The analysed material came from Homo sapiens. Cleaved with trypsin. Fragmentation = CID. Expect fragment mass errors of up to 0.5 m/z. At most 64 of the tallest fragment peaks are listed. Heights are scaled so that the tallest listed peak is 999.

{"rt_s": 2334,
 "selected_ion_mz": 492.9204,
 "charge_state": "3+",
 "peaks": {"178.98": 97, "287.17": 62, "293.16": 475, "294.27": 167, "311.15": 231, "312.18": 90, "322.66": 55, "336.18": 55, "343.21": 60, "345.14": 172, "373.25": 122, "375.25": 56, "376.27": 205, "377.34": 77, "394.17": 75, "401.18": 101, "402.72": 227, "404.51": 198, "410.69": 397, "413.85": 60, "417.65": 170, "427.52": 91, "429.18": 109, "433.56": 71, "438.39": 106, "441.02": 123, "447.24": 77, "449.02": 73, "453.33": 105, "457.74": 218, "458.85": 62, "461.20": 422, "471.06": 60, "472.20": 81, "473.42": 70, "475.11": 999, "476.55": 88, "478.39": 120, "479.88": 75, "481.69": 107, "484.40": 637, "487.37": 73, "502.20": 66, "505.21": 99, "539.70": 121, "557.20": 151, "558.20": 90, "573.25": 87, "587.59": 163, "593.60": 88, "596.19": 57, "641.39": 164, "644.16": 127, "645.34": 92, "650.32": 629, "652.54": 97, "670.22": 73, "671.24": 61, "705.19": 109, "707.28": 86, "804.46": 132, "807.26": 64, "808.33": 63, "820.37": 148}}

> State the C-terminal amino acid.
Cysteine, C.

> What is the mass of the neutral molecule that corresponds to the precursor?
With 1.00728 as the proton mass, (m/z − 1.00728) × 3 = 1475.739 Da.

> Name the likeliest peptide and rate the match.
  [TMT6plex]-SNAAAYLQHLC[Carbamidomethyl], secure

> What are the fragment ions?
178.98 (y1) | 322.66 (b5^2) | 404.51 (b6^2) | 417.65 (y6^2) | 429.18 (y3) | 461.20 (b7^2) | 484.40 (b3-H2O) | 502.20 (b3) | 557.20 (y4) | 573.25 (b4) | 593.60 (b9^2) | 650.32 (b10^2) | 670.22 (y5) | 807.26 (b6)